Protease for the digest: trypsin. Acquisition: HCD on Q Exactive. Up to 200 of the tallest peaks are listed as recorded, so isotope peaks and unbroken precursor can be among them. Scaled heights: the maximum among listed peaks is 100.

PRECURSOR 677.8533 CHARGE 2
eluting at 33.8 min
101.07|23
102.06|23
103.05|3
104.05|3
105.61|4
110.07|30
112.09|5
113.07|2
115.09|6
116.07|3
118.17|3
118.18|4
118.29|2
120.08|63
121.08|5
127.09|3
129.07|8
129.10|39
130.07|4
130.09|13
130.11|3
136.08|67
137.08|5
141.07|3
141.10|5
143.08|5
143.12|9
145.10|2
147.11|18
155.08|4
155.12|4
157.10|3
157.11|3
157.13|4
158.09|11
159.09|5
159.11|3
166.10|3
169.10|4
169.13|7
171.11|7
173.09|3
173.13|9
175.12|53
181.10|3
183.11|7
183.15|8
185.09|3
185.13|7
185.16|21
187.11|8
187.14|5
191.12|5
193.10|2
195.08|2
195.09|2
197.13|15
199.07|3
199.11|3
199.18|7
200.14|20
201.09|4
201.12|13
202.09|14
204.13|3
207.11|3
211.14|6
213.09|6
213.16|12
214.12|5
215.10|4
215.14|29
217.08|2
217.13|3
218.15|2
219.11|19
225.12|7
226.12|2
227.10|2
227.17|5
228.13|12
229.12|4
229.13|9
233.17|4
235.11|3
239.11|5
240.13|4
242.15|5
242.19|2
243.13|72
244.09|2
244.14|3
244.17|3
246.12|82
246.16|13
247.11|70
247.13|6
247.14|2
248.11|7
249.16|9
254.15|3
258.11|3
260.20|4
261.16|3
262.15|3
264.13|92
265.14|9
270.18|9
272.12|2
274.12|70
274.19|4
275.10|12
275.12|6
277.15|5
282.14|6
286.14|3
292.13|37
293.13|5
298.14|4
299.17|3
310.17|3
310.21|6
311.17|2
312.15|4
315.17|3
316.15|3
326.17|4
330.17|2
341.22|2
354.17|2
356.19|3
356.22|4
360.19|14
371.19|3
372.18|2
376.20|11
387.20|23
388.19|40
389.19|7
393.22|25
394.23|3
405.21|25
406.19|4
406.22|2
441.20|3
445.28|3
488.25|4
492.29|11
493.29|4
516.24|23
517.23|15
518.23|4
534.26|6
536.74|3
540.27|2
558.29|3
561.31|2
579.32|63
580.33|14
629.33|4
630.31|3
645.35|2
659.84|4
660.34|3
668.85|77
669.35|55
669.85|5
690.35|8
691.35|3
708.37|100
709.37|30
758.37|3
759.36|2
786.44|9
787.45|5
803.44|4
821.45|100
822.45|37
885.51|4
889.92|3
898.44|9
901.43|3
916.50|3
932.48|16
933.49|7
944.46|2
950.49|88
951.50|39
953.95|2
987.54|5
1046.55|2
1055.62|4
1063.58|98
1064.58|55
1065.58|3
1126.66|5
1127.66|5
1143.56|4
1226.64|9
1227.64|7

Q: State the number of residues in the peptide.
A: 11 residues in total.

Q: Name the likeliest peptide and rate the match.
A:
1. QYLEIESVFAR: 99%

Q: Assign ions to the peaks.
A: y7 = 821.45 | y6 = 708.37 | y9 = 1063.58 | a2 = 264.13 | y8 = 950.49 | prec-H2O 2+ = 668.85 | internal-LE = 243.13 | b2-H2O = 274.12 | Imm-Y = 136.08 | Imm-F = 120.08 | y5 = 579.32 | prec-H2O 2+ iso1 = 669.35 | y9 iso1 = 1064.58 | y1 = 175.12 | b3-NH3 = 388.19 | y8 iso1 = 951.50 | y7 iso1 = 822.45 | b2 = 292.13 | y6 iso1 = 709.37 | internal-LE-CO = 215.14 | y3 = 393.22 | b3 = 405.21 | b3-H2O = 387.20 | b4-H2O = 516.24 | Imm-E = 102.06 | a1 = 101.07 | internal-FA = 219.11 | y8-H2O = 932.48 | b4-NH3 = 517.23 | y5 iso1 = 580.33 | y2 = 246.16 | b2-NH3 = 275.10 | y1-NH3 = 158.09 | y3-NH3 = 376.20 | y4 = 492.29 | internal-YL-CO = 249.16 | a2 iso1 = 265.14 | y2-NH3 = 229.13 | y10 = 1226.64 | y6-H2O = 690.35 | internal-SV = 187.11 | y8-H2O iso1 = 933.49 | y10 iso1 = 1227.64 | b3-NH3 iso1 = 389.19 | internal-LE-H2O = 225.12 | b4 = 534.26 | b2-H2O iso1 = 275.12 | internal-YL = 277.15 | internal-FA-CO = 191.12 | prec-H2O 2+ iso2 = 669.85 | Imm-F iso1 = 121.08 | Imm-R-NH3 = 112.09 | b2 iso1 = 293.13 | Imm-Y iso1 = 137.08 | internal-ESV-H2O = 298.14 | internal-IES-H2O = 312.15 | internal-LEI = 356.22 | b5-H2O = 629.33 | y7-H2O = 803.44 | y4 iso1 = 493.29 | internal-YLE = 406.19 | internal-SV-H2O = 169.10 | b4-NH3 iso1 = 518.23 | b6-H2O = 758.37 | internal-LE iso1 = 244.14 | y6-H2O iso1 = 691.35 | internal-ES-H2O = 199.07 | y9 iso2 = 1065.58 | y3 iso1 = 394.23 | b5-NH3 = 630.31 | internal-ESV = 316.15 | y1-H2O = 157.11 | internal-SV-CO = 159.11 | internal-IES = 330.17 | internal-EIE = 372.18 | y5-H2O = 561.31 | internal-EIE-H2O = 354.17 | internal-VF = 247.14 | b3 iso1 = 406.22 | internal-ES = 217.08 | y9-NH3 = 1046.55 | b8-H2O = 944.46

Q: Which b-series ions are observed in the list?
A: b2, b3 and b4.

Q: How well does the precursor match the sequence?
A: Theoretical m/z = 677.8537, thus error = -0.6 ppm.

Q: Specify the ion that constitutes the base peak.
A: m/z 821.45, ion y7, the last 7 residues (IESVFAR), charge 1+.

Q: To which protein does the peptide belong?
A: Enolase (eno, A3DBQ5, Acetivibrio thermocellus), residues 3 to 13.